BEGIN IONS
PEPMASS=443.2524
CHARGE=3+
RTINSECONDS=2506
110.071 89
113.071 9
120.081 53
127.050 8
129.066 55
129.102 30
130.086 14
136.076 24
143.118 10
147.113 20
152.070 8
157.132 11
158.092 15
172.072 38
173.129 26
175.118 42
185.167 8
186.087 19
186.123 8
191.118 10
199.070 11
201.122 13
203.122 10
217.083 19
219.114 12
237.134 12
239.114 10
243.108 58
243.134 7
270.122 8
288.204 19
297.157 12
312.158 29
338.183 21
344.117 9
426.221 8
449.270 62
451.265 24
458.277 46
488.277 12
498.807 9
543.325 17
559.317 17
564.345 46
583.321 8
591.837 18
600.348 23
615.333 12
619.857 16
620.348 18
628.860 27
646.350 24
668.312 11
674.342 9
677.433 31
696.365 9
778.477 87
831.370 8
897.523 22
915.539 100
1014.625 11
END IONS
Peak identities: H immonium at 110.071 | b(2) at 129.066 | Y immonium at 136.076 | y(1)-NH3 at 158.092 | int. GN at 172.072 | y(1) at 175.118 | int. NA at 186.087 | int. VH at 237.134 | int. HT at 239.114 | b(3) at 243.108 | y(2) at 338.183 | y(7)-H2O++ at 449.270 | y(3) at 451.265 | y(7)++ at 458.277 | y(8)-H2O++ at 498.807 | y(9)++ at 543.325 | y(4) at 564.345 | y(10)-NH3++ at 591.837 | y(10)++ at 600.348 | y(11)-H2O++ at 619.857 | y(11)-NH3++ at 620.348 | y(11)++ at 628.860 | y(5) at 677.433 | y(6) at 778.477 | y(7)-H2O at 897.523 | y(7) at 915.539
Match: AGNAVHTLLLYR
Probability: 99%
Runners-up: none found
PTMs: none
Chemical formula: C60H98N18O16
Precursor error: -4.1 ppm
Matched intensity: 65%
Cleavages seen: 10 of 11
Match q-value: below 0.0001
Organism: Mus musculus
Order not shown by the fragments: A4-V5

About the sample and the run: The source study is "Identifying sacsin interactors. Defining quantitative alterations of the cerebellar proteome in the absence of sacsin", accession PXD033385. Organisms in this study: Homo sapiens and Mus musculus. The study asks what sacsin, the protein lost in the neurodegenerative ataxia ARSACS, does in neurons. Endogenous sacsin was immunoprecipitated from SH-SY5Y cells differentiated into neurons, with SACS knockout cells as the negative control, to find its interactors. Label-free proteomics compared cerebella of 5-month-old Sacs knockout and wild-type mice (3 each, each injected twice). The sample: strain: C57BL/6; material: cerebellum; genotype: wild type; extract: whole tissue lysate (8 M urea); method: Orbitrap Exploris 480. Digestion was done with trypsin. The method of fragmentation was HCD.